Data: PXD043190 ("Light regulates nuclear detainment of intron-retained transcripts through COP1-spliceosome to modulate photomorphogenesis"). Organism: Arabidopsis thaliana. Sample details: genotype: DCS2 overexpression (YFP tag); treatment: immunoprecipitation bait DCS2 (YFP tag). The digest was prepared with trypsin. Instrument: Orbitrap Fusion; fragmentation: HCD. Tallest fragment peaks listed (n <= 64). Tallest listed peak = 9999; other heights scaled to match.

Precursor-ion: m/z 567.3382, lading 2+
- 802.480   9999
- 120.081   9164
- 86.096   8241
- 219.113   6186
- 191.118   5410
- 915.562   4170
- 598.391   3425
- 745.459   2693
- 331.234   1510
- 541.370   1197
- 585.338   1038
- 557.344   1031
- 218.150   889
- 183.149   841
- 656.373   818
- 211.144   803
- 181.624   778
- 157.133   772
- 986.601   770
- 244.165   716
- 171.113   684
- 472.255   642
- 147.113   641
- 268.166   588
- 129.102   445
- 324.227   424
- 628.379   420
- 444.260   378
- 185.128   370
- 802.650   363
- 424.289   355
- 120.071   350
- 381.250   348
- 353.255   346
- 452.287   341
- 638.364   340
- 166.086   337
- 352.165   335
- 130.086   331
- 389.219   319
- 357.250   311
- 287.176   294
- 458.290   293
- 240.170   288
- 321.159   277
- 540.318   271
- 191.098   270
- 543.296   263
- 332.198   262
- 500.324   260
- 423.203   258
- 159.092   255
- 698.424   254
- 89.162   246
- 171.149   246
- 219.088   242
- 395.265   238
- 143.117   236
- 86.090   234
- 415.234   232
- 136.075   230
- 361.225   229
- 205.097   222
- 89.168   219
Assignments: 147.113 [y1]; 218.150 [y2]; 331.234 [y3]; 541.370 [y5]; 598.391 [y6]; 745.459 [y7]; 802.480 [y8]; 915.562 [y9]; 458.290 [y9 2+]; 986.601 [y10]; 219.113 [b2]; 332.198 [b3]; 389.219 [b4]; 129.102 [y1-H2O]; 130.086 [y1-NH3]; 191.118 [a2]; 361.225 [a4]; 143.117 [int(IG-CO)]; 157.133 [int(AI-CO)]; 171.113 [int(IG)]; 183.149 [int(PI-CO)]; 185.128 [int(AI)]; 205.097 [int(GF)]; 211.144 [int(PI)]; 268.166 [int(GPI)]; 324.227 [int(PIL)]; 381.250 [int(GPIL)]; 395.265 [int(PILA)]; 415.234 [int(FGPI)]; 86.096 [imm(L/I)]; 120.081 [imm(F)]
Matches:
#1 FAIGFGPILAK (99%)
PTMs: none
Molecular formula: C57H88N12O12
Monoisotopic mass: 1132.6645 Da
Mass error: -2.3 ppm
Backbone bonds with an ion: 9 of 10
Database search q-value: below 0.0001
Neutral mass: 1132.662 Da
Order not fixed by the main ion series: P7-I8